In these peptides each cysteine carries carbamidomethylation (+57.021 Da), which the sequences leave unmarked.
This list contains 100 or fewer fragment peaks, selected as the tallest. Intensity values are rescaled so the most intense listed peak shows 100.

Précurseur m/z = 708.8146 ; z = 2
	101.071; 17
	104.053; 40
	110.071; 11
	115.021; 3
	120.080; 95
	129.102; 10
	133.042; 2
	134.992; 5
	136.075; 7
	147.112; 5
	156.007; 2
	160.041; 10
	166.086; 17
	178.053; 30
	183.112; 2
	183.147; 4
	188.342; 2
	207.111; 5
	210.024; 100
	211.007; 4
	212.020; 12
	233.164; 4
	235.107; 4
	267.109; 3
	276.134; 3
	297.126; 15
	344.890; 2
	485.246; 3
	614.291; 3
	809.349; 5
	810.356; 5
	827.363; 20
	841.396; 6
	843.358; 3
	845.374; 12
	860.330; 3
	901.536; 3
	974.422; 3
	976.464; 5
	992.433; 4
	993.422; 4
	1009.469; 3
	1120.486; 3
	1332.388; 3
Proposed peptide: LFSHEGSSFQMF
Certainty: 99%
Also possible: none in contention
Calculated monoisotopic mass: 1415.6180 Da
Precursor mass error: -2.4 ppm
Bonds covered: 6 of 11
Species: Homo sapiens
Peptide ends: one end was not made by the enzyme
Peak annotations: 101.071 is imm Q, 104.053 is imm M, 110.071 is imm H, 120.080 is imm F, 166.086 is y1, 207.111 is internal FS-CO, 233.164 is a2, 235.107 is internal FS, 267.109 is internal HE, 276.134 is internal FQ, 297.126 is y2, 485.246 is b4, 614.291 is b5, 827.363 is b8-H2O, 845.374 is b8, 974.422 is b9-H2O, 992.433 is b9, 1120.486 is b10

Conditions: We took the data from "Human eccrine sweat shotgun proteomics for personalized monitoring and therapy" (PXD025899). Sample origin: Homo sapiens. The sample: material: eccrine sweat; clinical group: healthy. Protein cleavage by trypsin. Instrument of acquisition: Q Exactive Plus. Fragment m/z values are singly charged equivalents where a charge could be assigned, and as recorded otherwise.